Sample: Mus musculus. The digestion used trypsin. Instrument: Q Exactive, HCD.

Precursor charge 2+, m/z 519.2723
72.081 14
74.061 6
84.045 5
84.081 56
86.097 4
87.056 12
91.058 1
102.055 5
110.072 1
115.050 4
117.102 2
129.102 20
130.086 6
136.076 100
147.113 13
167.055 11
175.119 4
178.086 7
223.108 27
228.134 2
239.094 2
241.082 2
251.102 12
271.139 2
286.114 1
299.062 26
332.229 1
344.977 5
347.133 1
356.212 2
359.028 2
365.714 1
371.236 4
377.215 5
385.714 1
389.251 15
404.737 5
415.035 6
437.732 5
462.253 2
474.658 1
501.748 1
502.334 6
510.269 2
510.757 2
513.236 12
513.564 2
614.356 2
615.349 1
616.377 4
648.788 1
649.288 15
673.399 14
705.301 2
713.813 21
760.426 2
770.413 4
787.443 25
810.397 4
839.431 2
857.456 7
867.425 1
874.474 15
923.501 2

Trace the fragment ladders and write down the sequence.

In neutral form, the 2+ precursor at m/z 519.2723 has a mass of 1036.530 Da.

y series (read from the C-terminus; start 19.018, water plus a proton):
y1 147.113: +128.095 = K
y ion 389.251: +242.138 = a gap that may be E + L/I, or K + N (this step gives no order)
y ion 502.334: +113.083 = L/I
y ion 616.377: +114.043 = N
y ion 673.399: +57.022 = G
y ion 787.443: +114.044 = N
y ion 874.474: +87.031 = S
Gap from the last y ion to MH+: 163.06 = Y

b ladder (N-terminus first), start = proton (1.007):
b2 251.102: +250.095 = a gap that may be S + Y (this step gives no order)
b ion 649.288: +398.186 = a gap, left open
Final b -> MH+ less water: 370.24 = a gap, left open

Putting the steps together: YSNGNL[gap 242.138]K. This is not a full sequence. I and L are not distinguished.

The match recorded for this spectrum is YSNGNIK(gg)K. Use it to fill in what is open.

K(gg) accounts for the 242.138 gap (calc. 242.138).
The peptide's calculated mass is 1036.530 Da.

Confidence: almost certain, 99%
Interpreted peaks: K-NH3 immonium = 84.081 | L/I immonium = 86.097 | N immonium = 87.056 | y1-H2O = 129.102 | y1-NH3 = 130.086 | Y immonium = 136.076 | y1 = 147.113 | a2 = 223.108 | int NI = 228.134 | b2 = 251.102 | int NGN = 286.114 | b3-H2O = 347.133 | y6-NH3²⁺ = 385.714 | y2 = 389.251 | y3 = 502.334 | parent-H2O²⁺ = 510.269 | parent-NH3²⁺ = 510.757 | y4 = 616.377 | b6 = 649.288 | y5 = 673.399 | y6-NH3 = 770.413 | y6 = 787.443 | y7 = 874.474